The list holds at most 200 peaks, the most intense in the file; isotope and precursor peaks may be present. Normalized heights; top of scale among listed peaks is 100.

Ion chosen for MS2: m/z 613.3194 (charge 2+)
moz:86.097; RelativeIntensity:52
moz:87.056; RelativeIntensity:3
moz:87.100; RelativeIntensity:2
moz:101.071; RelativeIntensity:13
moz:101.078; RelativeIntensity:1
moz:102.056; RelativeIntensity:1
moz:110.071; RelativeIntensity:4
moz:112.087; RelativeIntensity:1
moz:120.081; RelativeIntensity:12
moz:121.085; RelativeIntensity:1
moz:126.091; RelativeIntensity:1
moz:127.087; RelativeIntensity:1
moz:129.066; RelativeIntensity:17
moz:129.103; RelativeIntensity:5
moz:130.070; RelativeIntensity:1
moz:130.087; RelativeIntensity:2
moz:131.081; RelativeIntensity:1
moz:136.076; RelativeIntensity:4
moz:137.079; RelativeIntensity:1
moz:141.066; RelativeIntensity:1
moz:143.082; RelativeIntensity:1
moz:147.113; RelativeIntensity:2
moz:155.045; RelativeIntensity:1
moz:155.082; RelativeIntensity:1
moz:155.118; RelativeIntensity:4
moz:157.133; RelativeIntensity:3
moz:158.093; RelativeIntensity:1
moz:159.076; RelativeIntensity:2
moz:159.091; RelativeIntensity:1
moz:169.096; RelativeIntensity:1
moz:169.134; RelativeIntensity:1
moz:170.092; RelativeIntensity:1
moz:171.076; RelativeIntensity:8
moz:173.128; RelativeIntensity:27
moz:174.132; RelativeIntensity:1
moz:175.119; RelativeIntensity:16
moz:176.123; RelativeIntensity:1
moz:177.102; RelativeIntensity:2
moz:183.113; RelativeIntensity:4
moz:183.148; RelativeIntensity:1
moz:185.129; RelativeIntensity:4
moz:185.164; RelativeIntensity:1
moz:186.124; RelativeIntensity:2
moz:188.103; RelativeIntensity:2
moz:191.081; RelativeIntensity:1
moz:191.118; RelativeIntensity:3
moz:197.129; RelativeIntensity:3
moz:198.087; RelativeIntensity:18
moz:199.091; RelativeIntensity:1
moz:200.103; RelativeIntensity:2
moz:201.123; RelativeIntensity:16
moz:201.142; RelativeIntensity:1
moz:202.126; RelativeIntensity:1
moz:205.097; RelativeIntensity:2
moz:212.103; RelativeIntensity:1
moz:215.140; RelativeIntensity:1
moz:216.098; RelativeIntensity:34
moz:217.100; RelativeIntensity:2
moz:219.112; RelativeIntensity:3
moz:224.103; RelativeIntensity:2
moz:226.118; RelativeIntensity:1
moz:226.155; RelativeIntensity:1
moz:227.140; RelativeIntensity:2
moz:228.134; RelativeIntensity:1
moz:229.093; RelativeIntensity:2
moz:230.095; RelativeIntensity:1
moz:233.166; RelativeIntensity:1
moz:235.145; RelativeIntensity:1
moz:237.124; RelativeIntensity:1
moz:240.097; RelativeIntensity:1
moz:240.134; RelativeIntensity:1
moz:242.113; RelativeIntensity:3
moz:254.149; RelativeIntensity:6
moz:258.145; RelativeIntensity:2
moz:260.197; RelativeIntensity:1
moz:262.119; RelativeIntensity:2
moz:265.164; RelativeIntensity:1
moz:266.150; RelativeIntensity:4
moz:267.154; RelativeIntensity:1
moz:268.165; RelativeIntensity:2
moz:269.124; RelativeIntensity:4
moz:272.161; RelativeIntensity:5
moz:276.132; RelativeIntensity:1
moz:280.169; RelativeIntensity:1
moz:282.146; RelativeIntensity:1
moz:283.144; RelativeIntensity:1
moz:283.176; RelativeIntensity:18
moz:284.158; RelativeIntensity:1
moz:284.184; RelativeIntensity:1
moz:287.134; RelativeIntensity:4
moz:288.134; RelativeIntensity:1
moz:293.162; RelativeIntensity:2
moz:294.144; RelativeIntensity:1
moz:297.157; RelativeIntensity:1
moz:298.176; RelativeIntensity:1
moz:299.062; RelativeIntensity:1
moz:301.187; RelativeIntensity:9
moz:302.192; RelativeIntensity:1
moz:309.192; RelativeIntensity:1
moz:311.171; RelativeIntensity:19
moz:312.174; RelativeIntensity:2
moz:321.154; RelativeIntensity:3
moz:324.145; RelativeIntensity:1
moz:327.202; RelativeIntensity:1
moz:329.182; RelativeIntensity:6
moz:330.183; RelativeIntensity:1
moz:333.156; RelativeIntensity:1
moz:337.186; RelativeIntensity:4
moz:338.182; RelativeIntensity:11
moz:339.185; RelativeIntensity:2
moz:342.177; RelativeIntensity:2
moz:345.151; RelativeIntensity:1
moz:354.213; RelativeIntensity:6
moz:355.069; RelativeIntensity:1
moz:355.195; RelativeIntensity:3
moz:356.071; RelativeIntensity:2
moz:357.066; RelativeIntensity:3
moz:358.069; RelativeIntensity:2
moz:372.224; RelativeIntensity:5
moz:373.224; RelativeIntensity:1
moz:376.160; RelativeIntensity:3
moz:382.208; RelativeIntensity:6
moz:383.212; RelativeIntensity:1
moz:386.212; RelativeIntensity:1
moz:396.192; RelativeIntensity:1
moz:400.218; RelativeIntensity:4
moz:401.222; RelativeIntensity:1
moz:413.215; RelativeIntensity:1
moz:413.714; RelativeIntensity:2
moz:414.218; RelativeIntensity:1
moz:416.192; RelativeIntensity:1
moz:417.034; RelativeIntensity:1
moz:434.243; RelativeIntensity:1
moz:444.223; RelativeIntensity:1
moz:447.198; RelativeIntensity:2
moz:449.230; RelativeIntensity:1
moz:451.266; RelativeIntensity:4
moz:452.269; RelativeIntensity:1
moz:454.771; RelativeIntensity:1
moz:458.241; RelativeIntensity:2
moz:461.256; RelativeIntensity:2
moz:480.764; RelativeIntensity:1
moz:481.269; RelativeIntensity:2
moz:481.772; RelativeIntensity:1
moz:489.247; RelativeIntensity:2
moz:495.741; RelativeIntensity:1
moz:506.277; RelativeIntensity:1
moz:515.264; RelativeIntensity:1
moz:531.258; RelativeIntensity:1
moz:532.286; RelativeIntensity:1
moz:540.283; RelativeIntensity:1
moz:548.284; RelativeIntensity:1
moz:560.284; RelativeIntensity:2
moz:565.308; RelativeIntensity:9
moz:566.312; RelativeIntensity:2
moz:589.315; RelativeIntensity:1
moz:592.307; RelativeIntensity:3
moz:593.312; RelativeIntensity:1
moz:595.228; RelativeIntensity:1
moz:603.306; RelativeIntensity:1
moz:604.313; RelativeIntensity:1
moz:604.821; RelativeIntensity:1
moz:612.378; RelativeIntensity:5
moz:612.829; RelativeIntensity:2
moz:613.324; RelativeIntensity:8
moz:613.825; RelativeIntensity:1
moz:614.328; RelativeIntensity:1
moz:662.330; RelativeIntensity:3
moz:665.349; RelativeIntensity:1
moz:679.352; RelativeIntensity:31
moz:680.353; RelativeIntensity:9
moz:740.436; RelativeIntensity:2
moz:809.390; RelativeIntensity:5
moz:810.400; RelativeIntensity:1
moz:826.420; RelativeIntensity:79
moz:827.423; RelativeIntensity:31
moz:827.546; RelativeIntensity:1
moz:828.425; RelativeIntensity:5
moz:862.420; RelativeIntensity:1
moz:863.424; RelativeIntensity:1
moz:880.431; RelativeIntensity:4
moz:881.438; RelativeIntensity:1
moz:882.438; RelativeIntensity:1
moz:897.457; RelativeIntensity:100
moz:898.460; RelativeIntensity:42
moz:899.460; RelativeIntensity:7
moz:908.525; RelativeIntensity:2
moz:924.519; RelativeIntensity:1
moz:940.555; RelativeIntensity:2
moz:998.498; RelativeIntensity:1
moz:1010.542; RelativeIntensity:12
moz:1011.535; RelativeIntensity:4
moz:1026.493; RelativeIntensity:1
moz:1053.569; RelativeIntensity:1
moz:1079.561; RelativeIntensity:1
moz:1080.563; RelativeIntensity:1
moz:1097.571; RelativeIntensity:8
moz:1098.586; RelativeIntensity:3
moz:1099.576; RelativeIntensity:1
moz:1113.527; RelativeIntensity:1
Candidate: GASLAFNNIYR
Probability: 0.99
PTMs: none
Elemental formula: C55H84N16O16
Intensity explained: 79%
Species: Homo sapiens
Fragment annotation:
* 897.457 = y7
* 826.420 = y6
* 86.097 = L/I immonium
* 898.460 = y7 iso1
* 216.098 = b3
* 827.423 = y6 iso1
* 679.352 = y5
* 173.128 = internal SL-CO
* 311.171 = b4-H2O
* 198.087 = b3-H2O
* 129.066 = b2
* 175.119 = y1
* 201.123 = internal SL
* 101.071 = a2
* 120.081 = F immonium
* 1010.542 = y8
* 338.182 = y2
* 680.353 = y5 iso1
* 565.308 = y4
* 301.187 = a4
* 1097.571 = y9
* 899.460 = y7 iso2
* 254.149 = internal ASL-H2O
* 329.182 = b4
* 382.208 = b5-H2O
* 372.224 = a5
* 828.425 = y6 iso2
* 272.161 = internal ASL
* 809.390 = y6-NH3
* 451.266 = y3
* 185.129 = internal LA
* 136.076 = Y immonium
* 400.218 = b5
* 183.113 = internal SL-H2O
* 880.431 = y7-NH3
* 376.160 = internal FNN
* 157.133 = internal LA-CO
* 321.154 = y2-NH3
* 662.330 = y5-NH3
* 191.118 = internal AF-CO
* 87.056 = N immonium
* 219.112 = internal AF
* 262.119 = internal FN
* 339.185 = y2 iso1
* 87.100 = L/I immonium iso1
* 229.093 = internal NN
* 566.312 = y4 iso1
* 489.247 = internal FNNI
* 188.103 = a3
* 159.076 = internal AS
* 413.714 = y6++
* 312.174 = b4-H2O iso1
* 217.100 = b3 iso1
* 342.177 = internal NNI
* 447.198 = internal AFNN
* 174.132 = internal SL-CO iso1
* 881.438 = y7-NH3 iso1
* 548.284 = y4-NH3
* 112.087 = R-NH3 immonium
* 401.222 = b5 iso1
* 810.400 = y6-NH3 iso1
* 199.091 = b3-H2O iso1
* 604.313 = precursor-H2O++
* 158.093 = y1-NH3
* 449.230 = y7++
* 383.212 = b5-H2O iso1
* 1079.561 = y9-H2O
* 302.192 = a4 iso1
* 1080.563 = y9-H2O iso1
* 228.134 = internal NI
* 131.081 = internal AS-CO
* 373.224 = a5 iso1
* 121.085 = F immonium iso1
* 333.156 = internal AFN
* 882.438 = y7-NH3 iso2
* 452.269 = y3 iso1
* 137.079 = Y immonium iso1
* 141.066 = internal AS-H2O
* 434.243 = y3-NH3
* 230.095 = internal NN iso1
* 540.283 = y9-H2O++
* 414.218 = y6++ iso1
* 330.183 = b4 iso1
* 176.123 = y1 iso1
* 130.070 = b2 iso1
* 202.126 = internal SL iso1

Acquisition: Origin (species): Homo sapiens. Conditions of this sample: run type: fraction series; strain: Hep3B; material: cells; health: hepatocellular carcinoma; method: Q Exactive, data-dependent LC-MS/MS; fraction: fraction 11. Which fragmentation method? HCD.